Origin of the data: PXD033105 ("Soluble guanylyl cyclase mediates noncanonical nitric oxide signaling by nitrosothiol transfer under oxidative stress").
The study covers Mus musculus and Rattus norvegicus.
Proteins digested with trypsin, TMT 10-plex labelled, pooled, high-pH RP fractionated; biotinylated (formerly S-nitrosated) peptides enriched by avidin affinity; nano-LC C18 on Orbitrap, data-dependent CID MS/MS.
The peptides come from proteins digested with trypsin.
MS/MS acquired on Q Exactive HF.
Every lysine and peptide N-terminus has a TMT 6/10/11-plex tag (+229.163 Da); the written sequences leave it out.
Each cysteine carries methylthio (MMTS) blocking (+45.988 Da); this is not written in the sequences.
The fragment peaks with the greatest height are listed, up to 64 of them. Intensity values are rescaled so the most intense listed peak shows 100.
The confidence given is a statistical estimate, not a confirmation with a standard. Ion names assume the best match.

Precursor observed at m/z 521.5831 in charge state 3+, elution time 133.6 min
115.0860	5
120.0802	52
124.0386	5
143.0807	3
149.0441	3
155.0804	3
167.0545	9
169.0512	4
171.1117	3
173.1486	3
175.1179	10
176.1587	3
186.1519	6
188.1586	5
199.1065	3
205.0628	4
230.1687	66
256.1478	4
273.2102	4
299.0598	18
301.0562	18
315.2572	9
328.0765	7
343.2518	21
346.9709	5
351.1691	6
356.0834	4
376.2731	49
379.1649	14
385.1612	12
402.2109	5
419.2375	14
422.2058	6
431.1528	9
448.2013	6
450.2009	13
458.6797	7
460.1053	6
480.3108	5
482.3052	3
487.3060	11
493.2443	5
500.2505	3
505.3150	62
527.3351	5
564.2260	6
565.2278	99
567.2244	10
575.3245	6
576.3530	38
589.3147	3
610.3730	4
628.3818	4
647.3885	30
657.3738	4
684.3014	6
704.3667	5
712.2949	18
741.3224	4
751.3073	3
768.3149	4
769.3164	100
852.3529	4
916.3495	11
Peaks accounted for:
  376.2731 y1 +K
  505.3150 y2 +E
  576.3530 y3 +A
  647.3885 y4 +A
  379.1649 b1 +C
  450.2009 b2 +A
  565.2278 b3 +D
  712.2949 b4 +F
  769.3164 b5 +G
  916.3495 b6 +M(ox)
  487.3060 y2-H2O
  751.3073 b5-H2O
  852.3529 b6-CH4SO
  351.1691 a1
  422.2058 a2
  684.3014 a4
  741.3224 a5
  500.2505 precursor-CH4SO³⁺
  115.0860 internal AA-CO
  143.0807 internal AA
  205.0628 internal GM(ox)
  120.0802 imm F
  230.1687 intact tag
Best match: CADFGM(ox)AAEK (prob. 99%)
Modifications: oxidation on M6
Molecular formula: C60[13C]8H109N13[15N]2O20S3
Calculated mass: 1561.7345 Da
Precursor error: -4.5 ppm
Backbone bonds with an ion: 9 of 9
Source protein: Propionyl-CoA carboxylase beta chain, mitochondrial (Pccb, P07633)
Protein positions: 92-101